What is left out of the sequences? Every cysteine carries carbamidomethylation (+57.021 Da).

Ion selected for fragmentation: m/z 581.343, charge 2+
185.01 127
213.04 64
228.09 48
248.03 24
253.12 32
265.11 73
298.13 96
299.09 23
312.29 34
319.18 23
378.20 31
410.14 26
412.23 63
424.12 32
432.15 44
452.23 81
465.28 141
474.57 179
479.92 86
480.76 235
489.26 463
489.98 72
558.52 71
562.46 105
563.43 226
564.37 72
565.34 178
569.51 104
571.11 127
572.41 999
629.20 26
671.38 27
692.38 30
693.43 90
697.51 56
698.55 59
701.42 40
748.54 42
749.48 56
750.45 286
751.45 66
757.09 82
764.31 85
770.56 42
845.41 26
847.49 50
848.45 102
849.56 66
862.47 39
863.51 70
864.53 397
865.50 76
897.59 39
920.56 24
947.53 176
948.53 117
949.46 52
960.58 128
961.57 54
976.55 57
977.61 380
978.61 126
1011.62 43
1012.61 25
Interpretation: AILNGIDSINK(+4)
Probability correct: 99%
Modifications: a SILAC label on K11
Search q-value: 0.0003
Source protein: Structural maintenance of chromosomes protein 3 (SMC3, Q9UQE7)
Protein positions: 504-514
Measured neutral mass: 1160.671 Da
Annotation:
- 185.01: b2
- 265.11: y2
- 298.13: b3
- 378.20: y3
- 412.23: b4
- 452.23: b5-NH3
- 465.28: y4
- 489.26: y9++
- 565.34: b6-NH3
- 572.41: precursor-H2O++
- 693.43: y6
- 697.51: b7
- 750.45: y7
- 751.45: y7 isotope
- 847.49: y8-NH3
- 864.53: y8
- 865.50: y8 isotope
- 897.59: b9
- 960.58: y9-NH3
- 961.57: y9-NH3 isotope
- 977.61: y9
- 978.61: y9 isotope
- 1011.62: b10
- 1012.61: b10 isotope

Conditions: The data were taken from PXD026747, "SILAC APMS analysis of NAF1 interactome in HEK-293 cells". The sample under study is from Homo sapiens. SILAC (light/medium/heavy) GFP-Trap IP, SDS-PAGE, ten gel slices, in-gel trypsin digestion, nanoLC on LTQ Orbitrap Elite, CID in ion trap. Conditions of this sample: strain: Flp-In T-REx 293; material: cells; time: 3 h induction. Proteolytic enzyme: trypsin. The peptides were measured on LTQ Orbitrap Elite. Fragment masses are of low resolution, good to about 0.5 m/z.